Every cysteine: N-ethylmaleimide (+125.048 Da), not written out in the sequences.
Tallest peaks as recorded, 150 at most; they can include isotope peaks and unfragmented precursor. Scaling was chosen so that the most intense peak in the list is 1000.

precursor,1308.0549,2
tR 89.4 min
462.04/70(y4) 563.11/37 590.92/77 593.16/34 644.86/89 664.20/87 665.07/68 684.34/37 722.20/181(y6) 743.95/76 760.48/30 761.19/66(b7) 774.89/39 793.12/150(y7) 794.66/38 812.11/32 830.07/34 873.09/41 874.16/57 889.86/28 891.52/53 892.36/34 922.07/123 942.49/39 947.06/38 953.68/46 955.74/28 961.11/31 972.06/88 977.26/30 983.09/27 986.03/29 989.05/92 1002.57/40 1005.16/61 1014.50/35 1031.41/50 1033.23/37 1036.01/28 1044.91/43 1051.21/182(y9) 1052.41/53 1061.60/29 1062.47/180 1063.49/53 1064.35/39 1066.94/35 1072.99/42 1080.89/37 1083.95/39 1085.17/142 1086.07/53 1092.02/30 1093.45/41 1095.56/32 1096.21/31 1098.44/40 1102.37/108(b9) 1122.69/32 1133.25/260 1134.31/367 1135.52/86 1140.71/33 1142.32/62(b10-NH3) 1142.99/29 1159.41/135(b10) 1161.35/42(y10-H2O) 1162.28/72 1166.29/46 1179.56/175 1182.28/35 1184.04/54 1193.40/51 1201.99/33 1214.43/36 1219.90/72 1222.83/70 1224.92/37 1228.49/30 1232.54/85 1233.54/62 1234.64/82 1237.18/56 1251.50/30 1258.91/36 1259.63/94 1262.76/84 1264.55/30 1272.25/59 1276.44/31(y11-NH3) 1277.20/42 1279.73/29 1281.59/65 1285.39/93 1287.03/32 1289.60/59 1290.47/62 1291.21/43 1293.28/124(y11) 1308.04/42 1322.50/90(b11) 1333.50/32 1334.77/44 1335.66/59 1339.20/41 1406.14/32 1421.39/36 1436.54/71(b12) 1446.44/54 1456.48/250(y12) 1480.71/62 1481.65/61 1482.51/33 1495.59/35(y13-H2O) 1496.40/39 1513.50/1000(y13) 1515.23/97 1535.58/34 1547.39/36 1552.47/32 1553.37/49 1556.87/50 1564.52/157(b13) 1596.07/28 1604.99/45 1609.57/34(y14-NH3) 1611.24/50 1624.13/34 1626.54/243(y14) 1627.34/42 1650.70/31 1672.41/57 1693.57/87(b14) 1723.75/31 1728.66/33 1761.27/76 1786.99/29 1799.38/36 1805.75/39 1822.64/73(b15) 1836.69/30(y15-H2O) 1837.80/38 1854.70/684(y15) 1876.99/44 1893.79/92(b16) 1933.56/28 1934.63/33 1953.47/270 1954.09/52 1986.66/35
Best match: AANFEEVCLGYNQEEAMEEASR
Match confidence: 99%
Other contenders: none in contention
Mods: only the fixed ones
Formula: C109H163N29O42S2
Theoretical neutral mass: 2614.0952 Da
Error: +0.0 ppm
Matched intensity: 36%
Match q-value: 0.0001
Order taken from the database: A1-V7, M17-E18, E19-R22

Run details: Protease used: trypsin. Peptides were fragmented with CID and the spectra were recorded on Orbitrap Fusion Lumos. Fragment tolerance: 0.5 m/z.